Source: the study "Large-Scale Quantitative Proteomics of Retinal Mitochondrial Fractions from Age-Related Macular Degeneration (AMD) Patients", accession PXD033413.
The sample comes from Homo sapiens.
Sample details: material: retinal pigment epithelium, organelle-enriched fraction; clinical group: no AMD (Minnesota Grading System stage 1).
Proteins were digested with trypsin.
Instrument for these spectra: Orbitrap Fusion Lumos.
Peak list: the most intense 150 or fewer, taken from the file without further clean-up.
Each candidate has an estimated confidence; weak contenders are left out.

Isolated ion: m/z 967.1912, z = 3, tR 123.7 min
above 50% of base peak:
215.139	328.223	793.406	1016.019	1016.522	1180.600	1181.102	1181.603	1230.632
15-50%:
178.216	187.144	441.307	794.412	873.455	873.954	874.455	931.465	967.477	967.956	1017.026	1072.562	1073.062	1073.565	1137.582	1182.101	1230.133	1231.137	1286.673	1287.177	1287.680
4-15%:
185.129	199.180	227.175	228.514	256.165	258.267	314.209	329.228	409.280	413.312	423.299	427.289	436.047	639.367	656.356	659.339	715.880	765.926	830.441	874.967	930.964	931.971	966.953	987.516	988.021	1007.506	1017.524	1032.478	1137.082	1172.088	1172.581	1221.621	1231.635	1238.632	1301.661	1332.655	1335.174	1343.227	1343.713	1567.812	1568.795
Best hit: TLLLVSELGLDSEVLPVRGDHPAAQNR
Confidence: 99%
Precursor error: -1.6 ppm
Bond coverage: 13 of 26
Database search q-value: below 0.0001
Organism: Homo sapiens
Observed mass: 2898.552 Da
Residues whose order the peaks leave open: T1-L2, S12-V14, P16-D20, H21-R27
Peak annotations: 187.144 [a2]; 199.180 [int(LL-CO)]; 215.139 [b2]; 227.175 [int(LL)]; 328.223 [b3]; 329.228 [b3 13C]; 409.280 [int(VLPV)]; 413.312 [a4]; 423.299 [b4-H2O]; 441.307 [b4]; 659.339 [y12++]; 715.880 [y13++]; 793.406 [y7]; 794.412 [y7 13C]; 873.455 [y16++]; 873.954 [y16++ 13C]; 874.455 [y16++ 13C2]; 930.964 [y17++]; 931.465 [y17++ 13C]; 931.971 [y17++ 13C2]; 987.516 [y18++]; 988.021 [y18++ 13C]; 1007.506 [y19-NH3++]; 1016.019 [y19++]; 1016.522 [y19++ 13C]; 1017.026 [y19++ 13C2]; 1017.524 [y19++ 13C3]; 1072.562 [y20++]; 1073.062 [y20++ 13C]; 1073.565 [y20++ 13C2]; 1137.082 [y21++]; 1137.582 [y21++ 13C]; 1172.088 [y22-NH3++]; 1172.581 [y22-NH3++ 13C]; 1180.600 [y22++]; 1181.102 [y22++ 13C]; 1181.603 [y22++ 13C2]; 1182.101 [y22++ 13C3]; 1221.621 [y23-NH3++]; 1230.133 [y23++]; 1230.632 [y23++ 13C]; 1231.137 [y23++ 13C2]; 1231.635 [y23++ 13C3]; 1286.673 [y24++]; 1287.177 [y24++ 13C]; 1287.680 [y24++ 13C2]; 1343.227 [y25++]